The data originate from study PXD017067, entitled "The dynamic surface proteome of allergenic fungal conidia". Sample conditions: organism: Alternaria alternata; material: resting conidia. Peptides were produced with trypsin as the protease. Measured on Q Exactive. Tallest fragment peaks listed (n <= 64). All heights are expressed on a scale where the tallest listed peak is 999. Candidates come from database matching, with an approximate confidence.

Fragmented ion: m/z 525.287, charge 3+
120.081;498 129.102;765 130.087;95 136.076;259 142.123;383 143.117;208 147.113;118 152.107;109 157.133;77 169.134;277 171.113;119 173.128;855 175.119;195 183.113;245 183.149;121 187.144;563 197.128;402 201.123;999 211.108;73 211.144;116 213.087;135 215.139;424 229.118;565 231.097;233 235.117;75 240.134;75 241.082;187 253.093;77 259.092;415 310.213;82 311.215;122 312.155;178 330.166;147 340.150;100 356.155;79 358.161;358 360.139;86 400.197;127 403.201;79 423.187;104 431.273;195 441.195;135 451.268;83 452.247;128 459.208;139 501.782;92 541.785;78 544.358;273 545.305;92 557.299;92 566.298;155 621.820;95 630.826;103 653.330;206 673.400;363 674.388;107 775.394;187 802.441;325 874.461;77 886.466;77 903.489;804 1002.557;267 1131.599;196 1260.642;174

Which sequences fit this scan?
ITVEEVTEEIQRK, probability 99%

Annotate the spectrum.
y1-H2O	129.102
y1-NH3	130.087
y1	147.113
a2	187.144
b2-H2O	197.128
b2	215.139
TVE-H2O internal	312.155
TVE internal	330.166
VEE-H2O internal	340.150
VEE internal	358.161
TEE internal	360.139
y3	431.273
y7++	452.247
TVEE internal	459.208
y8++	501.782
y4	544.358
y9-H2O++	557.299
y9++	566.298
y10-H2O++	621.820
y10++	630.826
y5	673.400
y6	802.441
y7-NH3	886.466
y7	903.489
y8	1002.557
y9	1131.599
y10	1260.642

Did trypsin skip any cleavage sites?
Total missed: 1 (after R12).